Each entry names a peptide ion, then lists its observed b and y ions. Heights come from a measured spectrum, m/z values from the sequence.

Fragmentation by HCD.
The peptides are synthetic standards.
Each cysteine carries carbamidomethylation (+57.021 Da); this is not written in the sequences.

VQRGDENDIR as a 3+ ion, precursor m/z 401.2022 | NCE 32
peak 288.203 100 <y2>
peak 551.765 83 <y9 2+>
peak 175.119 57 <y1>
peak 487.736 27 <y8 2+>
peak 556.284 27 <b5>
peak 403.230 26 <y3>
peak 517.273 24 <y4>
peak 685.326 12 <b6>
peak 646.315 11 <y5>
peak 818.364 10 <y7>
peak 278.646 4 <b5 2+>
peak 228.134 4 <b2>
peak 761.342 3 <y6>
peak 384.235 3 <b3>
peak 441.257 2 <b4>
peak 343.167 2 <b6 2+>
peak 457.702 2 <b8 2+>

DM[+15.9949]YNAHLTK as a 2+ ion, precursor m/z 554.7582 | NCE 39
peak 147.113 100 <y1>
peak 846.447 40 <y7>
peak 248.160 40 <y2>
peak 263.070 37 <b2>
peak 683.383 29 <y6>
peak 569.341 21 <y5>
peak 361.245 19 <y3>
peak 498.303 13 <y4>

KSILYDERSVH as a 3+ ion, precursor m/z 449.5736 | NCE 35
peak 156.077 100 <y1>
peak 314.164 81 <y5 2+>
peak 905.411 51 <y7>
peak 509.751 36 <y8 2+>
peak 1018.495 35 <y8>
peak 742.348 31 <y6>
peak 627.321 29 <y5>
peak 609.809 22 <y10 2+>
peak 453.209 19 <y7 2+>
peak 566.293 9 <y9 2+>
peak 720.393 6 <b6>
peak 498.278 6 <y4>
peak 249.643 6 <y4 2+>
peak 329.218 4 <b3>
peak 442.302 4 <b4>
peak 216.134 4 <b2>
peak 342.177 4 <y3>
peak 255.145 3 <y2>
peak 503.272 3 <b8 2+>
peak 546.788 2 <b9 2+>
peak 371.678 2 <y6 2+>
peak 596.322 1 <b10 2+>

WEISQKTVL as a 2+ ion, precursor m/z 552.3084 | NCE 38
peak 316.129 100 <b2>
peak 460.313 35 <y4>
peak 132.102 28 <y1>
peak 231.170 14 <y2>
peak 675.404 14 <y6>
peak 972.515 12 <b8>
peak 873.446 9 <b7>
peak 429.213 9 <b3>
peak 788.488 6 <y7>
peak 588.372 6 <y5>
peak 644.304 5 <b5>
peak 516.245 5 <b4>
peak 917.530 4 <y8>
peak 772.399 2 <b6>
peak 486.761 2 <b8 2+>